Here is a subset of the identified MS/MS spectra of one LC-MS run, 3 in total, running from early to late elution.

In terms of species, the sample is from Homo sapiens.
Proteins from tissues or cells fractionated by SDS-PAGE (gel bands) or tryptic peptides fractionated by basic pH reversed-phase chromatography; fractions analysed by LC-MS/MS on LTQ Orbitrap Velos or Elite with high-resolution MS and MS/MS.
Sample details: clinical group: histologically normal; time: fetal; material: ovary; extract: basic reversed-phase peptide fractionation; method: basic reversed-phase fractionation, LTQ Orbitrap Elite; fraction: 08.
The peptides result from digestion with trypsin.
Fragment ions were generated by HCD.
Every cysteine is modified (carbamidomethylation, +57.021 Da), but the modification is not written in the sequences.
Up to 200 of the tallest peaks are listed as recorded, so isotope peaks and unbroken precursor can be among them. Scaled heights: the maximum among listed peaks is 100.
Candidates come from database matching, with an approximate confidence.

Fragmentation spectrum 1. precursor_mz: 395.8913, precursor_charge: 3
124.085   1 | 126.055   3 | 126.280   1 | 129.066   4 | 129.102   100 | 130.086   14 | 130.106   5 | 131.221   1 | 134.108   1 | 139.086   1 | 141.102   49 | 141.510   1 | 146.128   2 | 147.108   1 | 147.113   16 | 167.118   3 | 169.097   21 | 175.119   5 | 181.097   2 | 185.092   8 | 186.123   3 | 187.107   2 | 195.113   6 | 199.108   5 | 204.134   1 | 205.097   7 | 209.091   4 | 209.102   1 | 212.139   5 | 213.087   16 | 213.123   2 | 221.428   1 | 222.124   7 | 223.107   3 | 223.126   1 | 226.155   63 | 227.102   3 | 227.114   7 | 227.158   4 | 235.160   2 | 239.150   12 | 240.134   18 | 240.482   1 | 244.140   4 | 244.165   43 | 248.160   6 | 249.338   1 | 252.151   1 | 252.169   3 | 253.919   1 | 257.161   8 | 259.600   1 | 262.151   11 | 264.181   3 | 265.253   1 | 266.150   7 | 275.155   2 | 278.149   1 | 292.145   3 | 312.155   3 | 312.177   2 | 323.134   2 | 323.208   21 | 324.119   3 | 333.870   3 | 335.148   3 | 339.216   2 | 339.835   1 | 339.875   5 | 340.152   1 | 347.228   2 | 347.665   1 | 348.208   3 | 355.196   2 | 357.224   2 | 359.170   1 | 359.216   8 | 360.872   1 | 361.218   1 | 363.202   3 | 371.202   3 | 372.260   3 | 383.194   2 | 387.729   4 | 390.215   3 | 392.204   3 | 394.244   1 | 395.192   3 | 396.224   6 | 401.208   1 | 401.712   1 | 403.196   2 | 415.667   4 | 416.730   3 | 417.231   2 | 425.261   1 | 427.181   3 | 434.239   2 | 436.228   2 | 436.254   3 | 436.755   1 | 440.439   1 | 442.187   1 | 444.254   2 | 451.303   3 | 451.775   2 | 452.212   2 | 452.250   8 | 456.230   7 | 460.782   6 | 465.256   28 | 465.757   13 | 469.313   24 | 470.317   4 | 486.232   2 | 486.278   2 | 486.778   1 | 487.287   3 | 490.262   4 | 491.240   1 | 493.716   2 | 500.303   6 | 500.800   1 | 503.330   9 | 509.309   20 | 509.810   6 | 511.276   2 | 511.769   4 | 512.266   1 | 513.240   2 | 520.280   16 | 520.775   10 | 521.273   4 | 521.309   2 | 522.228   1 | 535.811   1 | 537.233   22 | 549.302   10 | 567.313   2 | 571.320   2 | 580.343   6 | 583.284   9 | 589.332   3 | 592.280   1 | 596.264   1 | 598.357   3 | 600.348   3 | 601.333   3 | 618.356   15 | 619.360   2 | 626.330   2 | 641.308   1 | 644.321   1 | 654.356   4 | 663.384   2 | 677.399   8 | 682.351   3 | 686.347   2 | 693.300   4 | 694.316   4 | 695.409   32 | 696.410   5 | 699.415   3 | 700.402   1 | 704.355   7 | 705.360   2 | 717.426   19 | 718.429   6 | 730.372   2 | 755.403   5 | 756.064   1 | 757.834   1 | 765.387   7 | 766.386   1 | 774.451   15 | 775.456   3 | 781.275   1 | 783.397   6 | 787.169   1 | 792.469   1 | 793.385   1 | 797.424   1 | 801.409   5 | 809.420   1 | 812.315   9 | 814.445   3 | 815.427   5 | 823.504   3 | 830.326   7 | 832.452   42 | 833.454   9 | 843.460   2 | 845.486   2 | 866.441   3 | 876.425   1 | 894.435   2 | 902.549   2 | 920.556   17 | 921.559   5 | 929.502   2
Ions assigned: 129.102 [y1-H2O], 130.086 [y1-NH3], 130.106 [y1-H2O M+1], 147.113 [y1], 169.097 [b3-NH3 2+], 239.150 [b2-H2O], 240.134 [b2-NH3], 248.160 [y2], 252.169 [y4 2+], 257.161 [b2], 312.155 [PDV internal], 339.216 [RVT-H2O internal], 347.228 [y3], 357.224 [RVT internal], 359.216 [y6 2+], 371.202 [VDR internal], 390.215 [precursor-NH3 3+], 416.730 [y7 2+], 417.231 [y7 2+ M+1], 427.181 [PDVD internal], 452.212 [b4-NH3], 465.256 [y8 2+], 465.757 [y8 2+ M+1], 486.232 [DVDR internal], 503.330 [y4], 511.276 [b9-H2O 2+], 511.769 [b9-NH3 2+], 512.266 [b9-NH3 2+ M+1], 520.280 [b9 2+], 520.775 [y9-NH3 2+], 521.273 [y9-NH3 2+ M+1], 583.284 [PDVDR internal], 600.348 [y5-H2O], 601.333 [y5-NH3], 618.356 [y5], 619.360 [y5 M+1], 682.351 [PDVDRV internal], 699.415 [y6-H2O], 700.402 [y6-NH3], 717.426 [y6], 718.429 [y6 M+1], 814.445 [y7-H2O], 815.427 [y7-NH3], 832.452 [y7], 833.454 [y7 M+1], 929.502 [y8]
Candidate peptides:
  KQPDVDRVTK (near certain)
Modifications: none | Molecular formula: C50H88N16O17 | Error: +0.6 ppm | Matched intensity: 37% | Backbone bonds with an ion: 8 of 9 | Species: Homo sapiens | Observed mass: 1184.652 Da | Residues the ladder does not order: K1-Q2

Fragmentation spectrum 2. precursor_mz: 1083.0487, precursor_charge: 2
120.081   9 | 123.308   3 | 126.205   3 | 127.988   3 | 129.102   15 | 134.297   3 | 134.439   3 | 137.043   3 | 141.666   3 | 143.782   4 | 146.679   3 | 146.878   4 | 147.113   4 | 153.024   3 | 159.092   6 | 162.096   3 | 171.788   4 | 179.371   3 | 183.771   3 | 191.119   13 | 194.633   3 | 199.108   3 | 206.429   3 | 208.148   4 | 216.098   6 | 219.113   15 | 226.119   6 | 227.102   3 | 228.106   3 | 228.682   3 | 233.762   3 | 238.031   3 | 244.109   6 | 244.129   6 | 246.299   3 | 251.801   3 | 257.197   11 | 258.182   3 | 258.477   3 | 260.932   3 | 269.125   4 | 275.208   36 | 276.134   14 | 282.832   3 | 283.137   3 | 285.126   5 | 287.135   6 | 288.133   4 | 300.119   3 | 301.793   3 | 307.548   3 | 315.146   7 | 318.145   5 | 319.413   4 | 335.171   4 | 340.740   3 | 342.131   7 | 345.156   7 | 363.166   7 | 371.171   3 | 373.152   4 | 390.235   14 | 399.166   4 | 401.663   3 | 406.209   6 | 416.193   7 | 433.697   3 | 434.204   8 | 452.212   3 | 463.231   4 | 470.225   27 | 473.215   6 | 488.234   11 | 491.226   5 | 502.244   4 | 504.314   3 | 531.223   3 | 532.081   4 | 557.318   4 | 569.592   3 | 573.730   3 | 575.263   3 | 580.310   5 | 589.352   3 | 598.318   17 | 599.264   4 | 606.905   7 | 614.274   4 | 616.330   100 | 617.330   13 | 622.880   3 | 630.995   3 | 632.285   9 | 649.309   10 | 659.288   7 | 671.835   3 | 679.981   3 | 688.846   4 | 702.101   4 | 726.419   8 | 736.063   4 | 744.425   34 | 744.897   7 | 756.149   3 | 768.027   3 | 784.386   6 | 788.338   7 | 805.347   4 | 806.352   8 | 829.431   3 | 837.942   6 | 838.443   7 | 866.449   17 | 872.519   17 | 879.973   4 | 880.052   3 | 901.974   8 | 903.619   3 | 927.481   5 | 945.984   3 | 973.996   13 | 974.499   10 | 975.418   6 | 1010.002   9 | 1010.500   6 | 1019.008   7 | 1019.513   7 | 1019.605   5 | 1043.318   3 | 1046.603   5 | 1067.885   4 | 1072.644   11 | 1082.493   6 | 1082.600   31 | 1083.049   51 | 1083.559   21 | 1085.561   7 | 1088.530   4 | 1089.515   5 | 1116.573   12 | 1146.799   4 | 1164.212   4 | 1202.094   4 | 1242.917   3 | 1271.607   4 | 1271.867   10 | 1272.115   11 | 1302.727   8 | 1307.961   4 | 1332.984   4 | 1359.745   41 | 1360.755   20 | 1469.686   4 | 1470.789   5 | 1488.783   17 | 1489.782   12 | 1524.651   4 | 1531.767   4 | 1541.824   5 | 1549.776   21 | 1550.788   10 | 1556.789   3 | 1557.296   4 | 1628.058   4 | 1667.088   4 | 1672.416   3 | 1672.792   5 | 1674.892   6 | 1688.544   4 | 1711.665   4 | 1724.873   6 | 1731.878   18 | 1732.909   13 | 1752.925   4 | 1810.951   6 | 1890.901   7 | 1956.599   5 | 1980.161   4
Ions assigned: 120.081 [imm. F], 129.102 [y1-H2O], 147.113 [y1], 159.092 [imm. W], 191.119 [a2], 199.108 [PE-CO internal], 216.098 [AGS internal], 219.113 [b2], 227.102 [PE internal], 244.109 [GW internal], 244.129 [DK internal], 257.197 [y2-H2O], 258.182 [y2-NH3], 275.208 [y2], 276.134 [b3], 287.135 [AGSA internal], 315.146 [AGW internal], 335.171 [a4], 342.131 [PED internal], 345.156 [b4-H2O], 363.166 [b4], 373.152 [GWE internal], 390.235 [y3], 406.209 [a5], 416.193 [b5-H2O], 434.204 [b5], 463.231 [a6], 470.225 [KPED internal], 473.215 [b6-H2O], 491.226 [b6], 598.318 [y5-H2O], 616.330 [y5], 617.330 [y5 M+1], 659.288 [b7-H2O], 726.419 [y6-H2O], 744.425 [y6], 744.897 [y13 2+], 788.338 [b8-H2O], 806.352 [b8], 829.431 [y14-NH3 2+], 837.942 [y14 2+], 838.443 [y14 2+ M+1], 866.449 [y15 2+], 872.519 [y7], 901.974 [y16 2+], 973.996 [y18 2+], 974.499 [y18 2+ M+1], 1010.002 [b19 2+], 1010.500 [b19 2+ M+1], 1072.644 [y9], 1083.049 [precursor 2+], 1083.559 [precursor 2+ M+1], 1302.727 [y11], 1359.745 [y12], 1360.755 [y12 M+1], 1470.789 [y13-H2O], 1488.783 [y13], 1489.782 [y13 M+1], 1531.767 [b15-H2O], 1549.776 [b15], 1550.788 [b15 M+1], 1731.878 [y15], 1890.901 [b18]
Candidate peptides:
  FAGSAGWEGTESLKKPEDKK (near certain)
Modifications: none | Molecular formula: C96H149N25O32 | Error: +1.3 ppm | Matched intensity: 61% | Backbone bonds with an ion: 15 of 19 | Species: Homo sapiens | Observed mass: 2164.083 Da | Residues the ladder does not order: F1-A2, T10-E11, S12-L13, P16-E17

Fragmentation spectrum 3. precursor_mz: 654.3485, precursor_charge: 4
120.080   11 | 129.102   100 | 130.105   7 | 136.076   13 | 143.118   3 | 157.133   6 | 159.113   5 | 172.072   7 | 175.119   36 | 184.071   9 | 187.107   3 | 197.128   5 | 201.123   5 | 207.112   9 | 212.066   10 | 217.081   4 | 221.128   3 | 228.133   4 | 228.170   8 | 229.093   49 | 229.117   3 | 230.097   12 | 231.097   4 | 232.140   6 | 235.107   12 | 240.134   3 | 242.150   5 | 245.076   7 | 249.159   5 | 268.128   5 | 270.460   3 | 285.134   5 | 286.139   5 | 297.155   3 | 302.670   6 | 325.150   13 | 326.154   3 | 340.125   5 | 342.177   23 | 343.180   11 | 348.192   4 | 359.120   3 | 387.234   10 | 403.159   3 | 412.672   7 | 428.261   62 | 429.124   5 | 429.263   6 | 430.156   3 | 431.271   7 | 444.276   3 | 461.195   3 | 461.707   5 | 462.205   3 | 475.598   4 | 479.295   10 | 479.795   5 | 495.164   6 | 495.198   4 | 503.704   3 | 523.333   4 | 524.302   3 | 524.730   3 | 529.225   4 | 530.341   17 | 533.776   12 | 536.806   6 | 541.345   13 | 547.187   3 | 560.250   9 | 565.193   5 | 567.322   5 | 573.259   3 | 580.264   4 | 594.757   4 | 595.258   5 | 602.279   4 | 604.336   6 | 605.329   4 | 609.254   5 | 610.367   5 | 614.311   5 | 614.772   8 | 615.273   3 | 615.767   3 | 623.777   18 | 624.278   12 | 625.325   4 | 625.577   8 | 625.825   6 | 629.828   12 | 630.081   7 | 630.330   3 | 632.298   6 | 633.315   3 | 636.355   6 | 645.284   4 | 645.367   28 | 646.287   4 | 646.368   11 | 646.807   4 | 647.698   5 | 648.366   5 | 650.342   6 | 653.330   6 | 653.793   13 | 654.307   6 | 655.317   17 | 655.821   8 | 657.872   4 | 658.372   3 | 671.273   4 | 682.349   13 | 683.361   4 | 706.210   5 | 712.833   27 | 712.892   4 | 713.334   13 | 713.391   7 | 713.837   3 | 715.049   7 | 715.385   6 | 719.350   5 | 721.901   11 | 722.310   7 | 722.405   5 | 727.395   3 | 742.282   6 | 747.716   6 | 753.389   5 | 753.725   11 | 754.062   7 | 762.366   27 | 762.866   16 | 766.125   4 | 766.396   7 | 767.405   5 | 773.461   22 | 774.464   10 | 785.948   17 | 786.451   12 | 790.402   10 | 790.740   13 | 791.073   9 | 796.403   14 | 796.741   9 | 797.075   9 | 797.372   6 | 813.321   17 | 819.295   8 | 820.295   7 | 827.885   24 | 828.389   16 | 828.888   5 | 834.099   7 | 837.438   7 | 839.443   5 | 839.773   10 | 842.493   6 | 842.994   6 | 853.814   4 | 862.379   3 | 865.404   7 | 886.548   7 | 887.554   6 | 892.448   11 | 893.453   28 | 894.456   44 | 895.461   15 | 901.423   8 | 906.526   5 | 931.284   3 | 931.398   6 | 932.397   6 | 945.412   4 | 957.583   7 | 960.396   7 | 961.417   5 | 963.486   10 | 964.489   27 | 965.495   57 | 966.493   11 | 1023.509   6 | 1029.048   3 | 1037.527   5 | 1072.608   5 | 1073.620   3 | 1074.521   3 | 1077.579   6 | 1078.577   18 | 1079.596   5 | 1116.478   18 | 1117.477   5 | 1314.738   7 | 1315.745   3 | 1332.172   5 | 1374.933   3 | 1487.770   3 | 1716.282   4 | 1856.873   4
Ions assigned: 175.119 [y1], 228.170 [b2], 387.234 [y6 2+], 431.271 [y3], 479.295 [y8 2+], 479.795 [y8 2+ M+1], 524.302 [y13 3+], 530.341 [y4], 536.806 [y9 2+], 645.367 [y5], 646.368 [y5 M+1], 647.698 [y16 3+], 657.872 [y11 2+], 658.372 [y11 2+ M+1], 712.892 [y12-H2O 2+], 713.391 [y12-NH3 2+], 715.049 [y18 3+], 715.385 [y18 3+ M+1], 721.901 [y12 2+], 722.405 [y12 2+ M+1], 753.389 [y19 3+], 753.725 [y19 3+ M+1], 754.062 [y19 3+ M+2], 773.461 [y6], 774.464 [y6 M+1], 785.948 [y13 2+], 786.451 [y13 2+ M+1], 796.403 [y20 3+], 796.741 [y20 3+ M+1], 797.075 [y20 3+ M+2], 842.493 [y14 2+], 842.994 [y14 2+ M+1], 886.548 [y7], 887.554 [y7 M+1], 906.526 [y15 2+], 931.398 [b8], 932.397 [b8 M+1], 957.583 [y8], 1072.608 [y9], 1073.620 [y9 M+1], 1314.738 [y11], 1315.745 [y11 M+1]
Candidate peptides:
  VKEDSDEQIKQLEDALKDVQKR (near certain)
Modifications: none | Molecular formula: C110H188N32O41 | Error: +1.5 ppm | Matched intensity: 21% | Backbone bonds with an ion: 17 of 21 | Species: Homo sapiens | Observed mass: 2613.365 Da | Residues the ladder does not order: V1-K2, S5-D6, L12-E13, Q20-K21